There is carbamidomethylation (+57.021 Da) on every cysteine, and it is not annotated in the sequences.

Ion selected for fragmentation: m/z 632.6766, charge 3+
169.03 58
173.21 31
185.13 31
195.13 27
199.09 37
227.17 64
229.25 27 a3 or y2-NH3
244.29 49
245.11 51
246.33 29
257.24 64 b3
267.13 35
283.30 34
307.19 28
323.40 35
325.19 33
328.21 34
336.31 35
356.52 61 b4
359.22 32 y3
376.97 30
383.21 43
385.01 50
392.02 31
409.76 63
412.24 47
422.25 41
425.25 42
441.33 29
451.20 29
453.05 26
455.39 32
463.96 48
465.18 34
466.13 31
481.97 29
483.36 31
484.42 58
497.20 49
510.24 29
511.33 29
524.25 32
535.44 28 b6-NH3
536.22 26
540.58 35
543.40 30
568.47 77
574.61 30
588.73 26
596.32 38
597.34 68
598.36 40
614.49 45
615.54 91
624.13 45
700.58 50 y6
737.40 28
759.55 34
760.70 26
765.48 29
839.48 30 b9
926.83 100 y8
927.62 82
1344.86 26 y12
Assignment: AANVPVADTMPEIIDLVK (secure, 99%)
Modifications: none
Precursor error: +0.3 ppm
Share of listed intensity explained: 16%
Protein match: Succinate--CoA ligase [ADP-forming] subunit alpha (sucD, Q9RUY2)
Location: 279-296
Protein's organism: Deinococcus radiodurans
Order not shown by the fragments: A1-N3, P5-V6, A7-T9, P11-E12, I13-D15, L16-K18

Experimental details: Digestion was done with trypsin. These are HCD spectra. Fragment m/z values are accurate only to about 0.5.